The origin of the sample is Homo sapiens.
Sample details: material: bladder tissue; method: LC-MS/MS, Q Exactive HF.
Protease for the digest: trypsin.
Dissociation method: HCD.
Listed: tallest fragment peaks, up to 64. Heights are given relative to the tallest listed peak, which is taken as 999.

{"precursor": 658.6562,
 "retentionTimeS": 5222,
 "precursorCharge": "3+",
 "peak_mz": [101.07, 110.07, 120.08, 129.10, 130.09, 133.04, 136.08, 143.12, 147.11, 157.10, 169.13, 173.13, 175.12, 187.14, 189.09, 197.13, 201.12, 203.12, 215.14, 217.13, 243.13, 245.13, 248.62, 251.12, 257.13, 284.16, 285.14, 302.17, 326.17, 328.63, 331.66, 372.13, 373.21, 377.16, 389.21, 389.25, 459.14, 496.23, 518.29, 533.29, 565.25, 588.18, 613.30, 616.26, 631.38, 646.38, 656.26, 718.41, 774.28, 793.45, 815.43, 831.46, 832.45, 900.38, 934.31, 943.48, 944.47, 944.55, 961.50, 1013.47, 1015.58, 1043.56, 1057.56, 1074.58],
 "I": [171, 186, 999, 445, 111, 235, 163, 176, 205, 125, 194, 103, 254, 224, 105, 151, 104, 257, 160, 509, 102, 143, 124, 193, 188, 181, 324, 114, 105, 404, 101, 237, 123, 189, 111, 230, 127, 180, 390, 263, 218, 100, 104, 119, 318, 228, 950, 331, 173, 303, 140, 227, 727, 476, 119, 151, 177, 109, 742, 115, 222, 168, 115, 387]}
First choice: HFPNC(+57.02)PFLENSLETLR (very strong, 99%)
Modified residues: carbamidomethylation on C5 | Elemental formula: C88H132N24O26S | Calculated mass: 1972.9465 Da | Protein's organism: Homo sapiens
Peak annotations:
110.07	H immonium
120.08	F immonium
133.04	C(cam) immonium
173.13	int(SL-CO)
175.12	y1
187.14	int(TL-CO)
197.13	int(TL-H2O)
201.12	int(SL)
215.14	int(TL)
217.13	int(FP-CO)
243.13	int(LE)
245.13	int(FP)
248.62	b4^2
285.14	b2
328.63	b5^2
372.13	int(PNC(+57.02))
377.16	b6^2
389.25	y3
496.23	b4
518.29	y4
616.26	int(PNC(+57.02)PF)
631.38	y5
656.26	b5
718.41	y6
815.43	y7-NH3
832.45	y7
900.38	b7
943.48	y8-H2O
944.47	y8-NH3
961.50	y8
1013.47	b8
1057.56	y9-NH3
1074.58	y9